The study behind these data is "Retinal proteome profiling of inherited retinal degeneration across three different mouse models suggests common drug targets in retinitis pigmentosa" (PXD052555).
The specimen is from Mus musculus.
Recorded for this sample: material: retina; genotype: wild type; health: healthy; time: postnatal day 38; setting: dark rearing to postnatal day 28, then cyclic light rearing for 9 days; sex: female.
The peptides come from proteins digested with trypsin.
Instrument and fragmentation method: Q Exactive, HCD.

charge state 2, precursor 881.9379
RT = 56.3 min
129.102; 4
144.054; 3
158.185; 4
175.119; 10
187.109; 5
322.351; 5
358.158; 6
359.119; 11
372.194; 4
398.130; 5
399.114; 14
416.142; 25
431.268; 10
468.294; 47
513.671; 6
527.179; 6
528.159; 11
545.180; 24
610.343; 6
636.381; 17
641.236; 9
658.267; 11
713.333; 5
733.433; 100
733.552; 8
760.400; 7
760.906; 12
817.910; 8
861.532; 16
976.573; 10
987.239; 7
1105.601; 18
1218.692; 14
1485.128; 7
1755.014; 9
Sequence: [Acetyl]-SDNGELEDKPPAPPVR
Certainty: 99%
Formula: C75H119N21O28
Calculated monoisotopic mass: 1761.8533 Da
Precursor error: +4.5 ppm
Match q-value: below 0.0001
Measured neutral mass: 1761.861 Da
Labelled peaks:
129.102; 4 ?
144.054; 3 ?
158.185; 4 ?
175.119; 10 y1
187.109; 5 ?
322.351; 5 ?
358.158; 6 int LED
359.119; 11 b3
372.194; 4 ?
398.130; 5 b4-H2O
399.114; 14 b4-NH3
416.142; 25 b4
431.268; 10 y8++
468.294; 47 y4
513.671; 6 ?
527.179; 6 b5-H2O
528.159; 11 b5-NH3
545.180; 24 b5
610.343; 6 ?
636.381; 17 y6
641.236; 9 b6-NH3
658.267; 11 b6
713.333; 5 ?
733.433; 100 y7
733.552; 8 ?
760.400; 7 ?
760.906; 12 ?
817.910; 8 ?
861.532; 16 y8
976.573; 10 ?
987.239; 7 ?
1105.601; 18 y10
1218.692; 14 y11
1485.128; 7 ?
1755.014; 9 ?